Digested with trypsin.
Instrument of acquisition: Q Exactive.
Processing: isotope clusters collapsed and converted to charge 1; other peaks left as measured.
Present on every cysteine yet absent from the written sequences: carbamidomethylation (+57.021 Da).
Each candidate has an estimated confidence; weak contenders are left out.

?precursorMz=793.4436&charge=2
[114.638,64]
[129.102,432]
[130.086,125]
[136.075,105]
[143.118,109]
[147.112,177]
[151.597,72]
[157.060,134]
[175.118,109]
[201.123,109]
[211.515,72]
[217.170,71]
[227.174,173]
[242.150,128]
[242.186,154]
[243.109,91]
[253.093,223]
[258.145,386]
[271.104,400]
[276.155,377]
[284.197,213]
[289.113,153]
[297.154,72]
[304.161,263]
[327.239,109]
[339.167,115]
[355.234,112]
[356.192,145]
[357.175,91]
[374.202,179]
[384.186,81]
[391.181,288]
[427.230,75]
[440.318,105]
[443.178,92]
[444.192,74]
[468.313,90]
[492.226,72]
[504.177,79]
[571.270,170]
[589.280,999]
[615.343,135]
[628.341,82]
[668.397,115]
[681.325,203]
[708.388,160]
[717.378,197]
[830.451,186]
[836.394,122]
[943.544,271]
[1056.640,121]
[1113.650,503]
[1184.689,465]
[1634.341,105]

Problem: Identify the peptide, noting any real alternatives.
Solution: GGSSIAGLLLKPTN(deam)EK
How sure: 99%

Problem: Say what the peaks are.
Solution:
589.280	y5
1113.650	y10
1184.689	y11
129.102	y1-H2O
271.104	b4-H2O
258.145	y2-H2O
276.155	y2
391.181	y3
943.544	y8
284.197	int GLL
717.378	y6
830.451	y7
147.112	y1
227.174	int LL
571.270	y5-H2O
242.186	int LK
289.113	b4
242.150	int IAG
130.086	y1-NH3
1056.640	y9
355.234	int IAGL
201.123	int SI
443.178	int PTN(deam)E
384.186	b5-H2O
492.226	y4

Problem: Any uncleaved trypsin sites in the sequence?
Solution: None were missed.